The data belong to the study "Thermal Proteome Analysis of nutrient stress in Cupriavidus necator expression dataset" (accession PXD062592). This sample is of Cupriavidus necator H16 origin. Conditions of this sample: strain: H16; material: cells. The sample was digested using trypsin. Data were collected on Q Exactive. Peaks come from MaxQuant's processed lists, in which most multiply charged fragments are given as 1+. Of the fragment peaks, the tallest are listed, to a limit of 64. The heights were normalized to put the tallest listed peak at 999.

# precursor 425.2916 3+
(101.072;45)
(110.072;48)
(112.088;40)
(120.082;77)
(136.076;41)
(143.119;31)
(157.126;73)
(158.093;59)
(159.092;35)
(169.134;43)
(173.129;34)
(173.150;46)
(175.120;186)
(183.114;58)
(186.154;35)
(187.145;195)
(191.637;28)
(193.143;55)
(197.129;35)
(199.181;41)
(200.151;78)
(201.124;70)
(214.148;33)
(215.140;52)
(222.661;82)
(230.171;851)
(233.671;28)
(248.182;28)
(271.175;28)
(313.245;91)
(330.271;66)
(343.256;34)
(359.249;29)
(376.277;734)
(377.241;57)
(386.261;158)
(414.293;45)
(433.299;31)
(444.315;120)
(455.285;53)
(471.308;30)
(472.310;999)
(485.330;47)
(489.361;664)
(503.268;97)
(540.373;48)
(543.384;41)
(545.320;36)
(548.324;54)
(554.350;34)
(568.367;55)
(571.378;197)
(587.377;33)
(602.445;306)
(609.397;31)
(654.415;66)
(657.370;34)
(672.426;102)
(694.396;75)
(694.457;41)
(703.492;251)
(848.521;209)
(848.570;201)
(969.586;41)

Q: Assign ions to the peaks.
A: 173.13 [int VT-CO], 183.11 [int VT-H2O], 187.15 [int TL-CO], 197.13 [int TL-H2O], 201.12 [int VT], 215.14 [int TL], 230.17 [whole tag], 359.25 [y1-NH3], 376.28 [y1], 444.32 [a2], 455.29 [b2-NH3], 472.31 [b2], 489.36 [y2], 543.38 [a3], 554.35 [b3-NH3], 571.38 [b3], 602.45 [y3], 654.42 [b4-H2O], 672.43 [b4], 703.49 [y4]

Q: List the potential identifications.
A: NK(tmt)VTLLK(tmt)
Conf.: 99%

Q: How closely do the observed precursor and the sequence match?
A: The calculated m/z is 425.2918, so the error is -0.4 ppm.

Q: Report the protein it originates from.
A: Dihydrolipoyl dehydrogenase (odhL, P52992), residues 115 to 121.

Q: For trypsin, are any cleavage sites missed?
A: Cleavage was missed after K2, for a total of 1.

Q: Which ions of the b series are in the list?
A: b2, b3 and b4.